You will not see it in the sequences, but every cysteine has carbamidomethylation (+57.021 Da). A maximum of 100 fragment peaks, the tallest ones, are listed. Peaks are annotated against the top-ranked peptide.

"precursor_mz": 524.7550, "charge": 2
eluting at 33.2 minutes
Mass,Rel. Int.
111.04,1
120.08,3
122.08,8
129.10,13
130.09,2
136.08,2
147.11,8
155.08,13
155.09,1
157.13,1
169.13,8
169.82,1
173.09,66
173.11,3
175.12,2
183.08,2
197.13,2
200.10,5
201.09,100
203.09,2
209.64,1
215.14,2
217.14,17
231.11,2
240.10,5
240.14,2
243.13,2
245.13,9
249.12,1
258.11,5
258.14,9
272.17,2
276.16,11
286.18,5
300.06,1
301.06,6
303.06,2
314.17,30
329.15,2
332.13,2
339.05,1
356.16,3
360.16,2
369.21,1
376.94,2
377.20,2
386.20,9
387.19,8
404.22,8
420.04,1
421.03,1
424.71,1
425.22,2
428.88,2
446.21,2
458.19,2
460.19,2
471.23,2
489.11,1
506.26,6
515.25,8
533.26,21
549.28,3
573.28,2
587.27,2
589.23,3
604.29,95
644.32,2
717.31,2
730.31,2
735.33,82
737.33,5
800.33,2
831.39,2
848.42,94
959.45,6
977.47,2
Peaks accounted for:
ion	m/z
y1-H2O	129.10
y1-NH3	130.09
y1	147.11
a2	173.09
b2-H2O	183.08
b2	201.09
int. MA	203.09
int. Q[+0.9840]L-CO	215.14
int. LM-CO	217.14
int. EQ-H2O	240.10
int. Q[+0.9840]L	243.13
int. LM	245.13
int. EQ	258.11
y2-H2O	258.14
y2	276.16
a3	286.18
b3	314.17
int. AEQ	329.15
int. MAE	332.13
y3-H2O	386.20
y3-NH3	387.19
y3	404.22
y7++	424.71
int. AEQE	458.19
int. MAEQ	460.19
y4-H2O	515.25
y4	533.26
y5-NH3	587.27
y5	604.29
y6	735.33
y7-NH3	831.39
y7	848.42
y8-H2O	959.45
y8	977.47
Assignment: AQ[+0.9840]LMAEQEK
ID confidence: 0.99
Modifications: deamidation on Q2
Elemental formula: C43H73N11O17S
Theoretical neutral mass: 1047.4907 Da
Mass error: +4.6 ppm
Intensity explained: 85%
Cleavages seen: 8 of 8
Source protein: Guanylate-binding protein 2 (GBP2, P32456)
Location: 538-546
Protein's organism: Homo sapiens
Precursor neutral mass: 1047.495 Da
Residues whose order the peaks leave open: none

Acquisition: Taxon: Homo sapiens. Proteolytic enzyme: trypsin. The technique used to fragment the peptides was HCD.